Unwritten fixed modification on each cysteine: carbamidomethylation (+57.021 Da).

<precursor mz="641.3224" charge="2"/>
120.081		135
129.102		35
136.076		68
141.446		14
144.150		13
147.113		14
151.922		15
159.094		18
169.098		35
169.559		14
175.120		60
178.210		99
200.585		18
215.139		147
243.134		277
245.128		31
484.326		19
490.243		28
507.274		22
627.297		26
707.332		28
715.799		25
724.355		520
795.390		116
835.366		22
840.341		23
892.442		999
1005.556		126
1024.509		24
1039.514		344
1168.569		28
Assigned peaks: 175.120 -> y1 +R | 490.243 -> y3 +WE | 627.297 -> y4 +H | 724.355 -> y5 +P | 795.390 -> y6 +A | 892.442 -> y7 +P | 1039.514 -> y8 +F | 243.134 -> b2 +LE | 707.332 -> y5-NH3 | 215.139 -> a2 | 169.098 -> int(PA) | 245.128 -> int(FP) | 120.081 -> imm. F | 159.094 -> imm. W
Proposed sequence: LEFPAPHWER
Confidence: 99%
Modifications: none; Formula: C61H84N16O15; Mass error: +0.0 ppm; Explained intensity: 83%; Bond coverage: 7 of 9; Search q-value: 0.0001; Residues the ladder does not order: L1-E2, W8-E9

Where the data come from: Species in the dataset: Spodoptera frugiperda and Trichoplusia ni. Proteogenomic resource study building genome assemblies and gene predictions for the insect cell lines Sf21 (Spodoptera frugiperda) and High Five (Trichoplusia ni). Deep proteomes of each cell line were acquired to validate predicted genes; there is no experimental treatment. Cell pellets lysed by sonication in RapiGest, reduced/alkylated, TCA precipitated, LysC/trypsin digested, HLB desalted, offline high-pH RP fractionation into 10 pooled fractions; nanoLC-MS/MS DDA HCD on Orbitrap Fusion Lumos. Sample details: strain: High Five; material: cells; extract: tryptic peptides, high pH reversed-phase prefractionated; method: MaxQuant Andromeda peak list, HCD FTMS. The digesting enzyme was trypsin. Multiply charged fragments may be listed at their singly charged m/z, since the data were charge-deconvoluted.